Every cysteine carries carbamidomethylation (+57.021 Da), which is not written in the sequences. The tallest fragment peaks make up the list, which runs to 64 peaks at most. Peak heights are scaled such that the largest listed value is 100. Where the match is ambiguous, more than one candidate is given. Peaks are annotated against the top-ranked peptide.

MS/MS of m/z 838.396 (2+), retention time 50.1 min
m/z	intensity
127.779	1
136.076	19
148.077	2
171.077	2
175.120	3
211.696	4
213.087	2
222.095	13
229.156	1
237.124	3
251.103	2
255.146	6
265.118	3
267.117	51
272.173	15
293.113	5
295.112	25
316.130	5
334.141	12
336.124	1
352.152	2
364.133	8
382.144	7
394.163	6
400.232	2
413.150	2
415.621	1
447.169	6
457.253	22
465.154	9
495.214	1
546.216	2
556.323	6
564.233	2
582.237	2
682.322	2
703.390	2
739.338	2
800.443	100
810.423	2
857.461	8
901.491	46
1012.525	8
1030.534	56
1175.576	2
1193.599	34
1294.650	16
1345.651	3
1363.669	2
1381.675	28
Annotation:
  175.120 y1+
  272.173 y2+
  400.232 y3+
  457.253 y4+
  556.323 y5+
  703.390 y6+
  800.443 y7+
  901.491 y8+
  1030.534 y9+
  1193.599 y10+
  1294.650 y11+
  1381.675 y12+
  295.112 b2+
  382.144 b3+
  255.146 y2-NH3+
  1012.525 y9-H2O+
  1363.669 y12-H2O+
  364.133 b3-H2O+
  267.117 a2+
  237.124 int. TY-CO
  251.103 int. YS
  265.118 int. TY
  293.113 int. YE
  334.141 int. YST-H2O
  352.152 int. YST
  394.163 int. TYE
  495.214 int. TYET
  136.076 immonium Y
Suggested sequence: MYSTYETPFVGQPR
ID confidence: 99%
Alternative assignments: none close
Chemical formula: C76H110N18O23S
Matched intensity: 87%
Bond coverage: 12 of 13
From protein: Carbamoyl phosphate synthase large chain (carB, Q57C24)
Protein positions: 597-610

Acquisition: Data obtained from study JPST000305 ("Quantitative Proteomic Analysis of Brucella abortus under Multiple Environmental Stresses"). Sampled organism(s): Brucella abortus. The sample: strain: 104-M; material: cells. The digesting enzyme was trypsin. MS/MS acquired on Q Exactive.